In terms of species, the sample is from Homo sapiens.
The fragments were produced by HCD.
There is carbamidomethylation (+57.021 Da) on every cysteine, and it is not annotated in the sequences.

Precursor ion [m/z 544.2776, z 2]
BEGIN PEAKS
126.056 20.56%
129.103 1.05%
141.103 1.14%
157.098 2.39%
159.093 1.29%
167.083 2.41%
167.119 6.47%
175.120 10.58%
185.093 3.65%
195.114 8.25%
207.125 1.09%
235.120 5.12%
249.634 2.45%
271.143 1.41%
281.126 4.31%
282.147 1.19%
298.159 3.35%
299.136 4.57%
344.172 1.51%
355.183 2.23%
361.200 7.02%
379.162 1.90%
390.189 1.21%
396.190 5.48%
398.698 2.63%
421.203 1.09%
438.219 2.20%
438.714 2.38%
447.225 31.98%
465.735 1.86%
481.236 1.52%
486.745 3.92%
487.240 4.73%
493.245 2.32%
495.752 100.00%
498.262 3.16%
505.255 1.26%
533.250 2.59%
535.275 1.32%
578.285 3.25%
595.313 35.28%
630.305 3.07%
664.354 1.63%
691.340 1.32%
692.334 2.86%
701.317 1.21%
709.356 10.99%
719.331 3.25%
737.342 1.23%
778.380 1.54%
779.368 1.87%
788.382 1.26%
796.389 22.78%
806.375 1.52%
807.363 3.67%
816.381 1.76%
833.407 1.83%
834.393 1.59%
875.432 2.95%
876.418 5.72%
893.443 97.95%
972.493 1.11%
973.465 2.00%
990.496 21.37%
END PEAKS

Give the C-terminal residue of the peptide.
R, that is, arginine.

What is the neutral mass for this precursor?
With 1.00728 as the proton mass, (m/z − 1.00728) × 2 = 1086.541 Da.

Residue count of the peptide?
Residues: 9.

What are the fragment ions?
[(175.120, "y(1)"), (361.200, "y(2)"), (498.262, "y(3)"), (595.313, "y(4)"), (298.159, "y(4)(2+)"), (709.356, "y(5)"), (355.183, "y(5)(2+)"), (796.389, "y(6)"), (398.698, "y(6)(2+)"), (893.443, "y(7)"), (447.225, "y(7)(2+)"), (990.496, "y(8)"), (495.752, "y(8)(2+)"), (195.114, "b(2)"), (493.245, "b(5)"), (344.172, "y(2)-17"), (481.236, "y(3)-17"), (578.285, "y(4)-17"), (692.334, "y(5)-17"), (778.380, "y(6)-18"), (779.368, "y(6)-17"), (390.189, "y(6)-17(2+)"), (875.432, "y(7)-18"), (876.418, "y(7)-17"), (438.219, "y(7)-18(2+)"), (438.714, "y(7)-17(2+)"), (972.493, "y(8)-18"), (973.465, "y(8)-17"), (486.745, "y(8)-18(2+)"), (487.240, "y(8)-17(2+)"), (167.119, "a(2)"), (535.275, "precursor-18(2+)"), (157.098, "int PS-28"), (167.083, "int PS-18"), (185.093, "int PS"), (207.125, "int PH-28"), (235.120, "int PH"), (281.126, "int PSN-18"), (282.147, "int PPS"), (299.136, "int PSN"), (396.190, "int PPSN"), (421.203, "int PHW"), (533.250, "int PSNPH"), (630.305, "int PPSNPH"), (719.331, "int PSNPHW"), (159.093, "imm(W)")]

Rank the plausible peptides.
PPPSNPHWR (0.99)

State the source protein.
Zinc finger protein 843 (ZNF843, Q8N446), residues 319 to 327.

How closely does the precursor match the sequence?
That is an error of +4.4 ppm, since the calculated m/z is 544.2752.

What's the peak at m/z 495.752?
m/z 495.752 represents y(8)(2+), namely the last 8 residues (PPSNPHWR), charge 2+.

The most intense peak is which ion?
The peak at m/z 495.752 is y(8)(2+): the last 8 residues (PPSNPHWR), charge 2+.